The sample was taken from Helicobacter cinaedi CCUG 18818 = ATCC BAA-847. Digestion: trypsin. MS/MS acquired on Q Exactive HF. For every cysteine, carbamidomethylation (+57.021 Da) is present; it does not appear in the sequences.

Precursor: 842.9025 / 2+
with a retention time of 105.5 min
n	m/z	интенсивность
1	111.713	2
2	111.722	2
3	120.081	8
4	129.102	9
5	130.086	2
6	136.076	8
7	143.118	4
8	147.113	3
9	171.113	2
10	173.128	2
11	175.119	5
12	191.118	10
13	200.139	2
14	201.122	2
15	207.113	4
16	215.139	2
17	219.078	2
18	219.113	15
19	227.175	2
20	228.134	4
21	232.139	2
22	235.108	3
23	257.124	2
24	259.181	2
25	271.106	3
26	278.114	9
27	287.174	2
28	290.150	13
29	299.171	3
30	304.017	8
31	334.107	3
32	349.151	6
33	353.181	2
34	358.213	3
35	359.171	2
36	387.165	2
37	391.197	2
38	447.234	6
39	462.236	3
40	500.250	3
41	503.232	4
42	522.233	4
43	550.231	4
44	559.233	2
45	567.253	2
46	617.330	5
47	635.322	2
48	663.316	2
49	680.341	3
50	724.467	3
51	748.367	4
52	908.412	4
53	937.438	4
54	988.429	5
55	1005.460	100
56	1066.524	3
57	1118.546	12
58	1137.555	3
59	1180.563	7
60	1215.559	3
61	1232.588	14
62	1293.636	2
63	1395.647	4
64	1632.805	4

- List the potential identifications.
  AFAYNLPCMGINTGR
P(correct): 99%

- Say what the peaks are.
  y1: 175.119
y2: 232.139
y4: 447.234
y6: 617.330
y7: 748.367
y8: 908.412
y9: 1005.460
y9²⁺: 503.232
y10: 1118.546
y11: 1232.588
y12: 1395.647
b2: 219.113
b3: 290.150
b5: 567.253
b6: 680.341
b8: 937.438
y9-NH3: 988.429
y11-NH3: 1215.559
b5-NH3: 550.231
b6-NH3: 663.316
a2: 191.118
int(GI-CO): 143.118
int(GI): 171.113
int(NL-CO): 200.139
int(AY-CO): 207.113
int(NL): 228.134
int(AY): 235.108
int(YN): 278.114
int(AYN): 349.151
int(YNL): 391.197
int(AYNL): 462.236
int(PCMGI): 559.233
imm(F): 120.081
imm(Y): 136.076

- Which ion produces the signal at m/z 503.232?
  Ion: y9²⁺. m/z: 503.232. Corresponds to the last 9 residues (PCMGINTGR), charge 2+.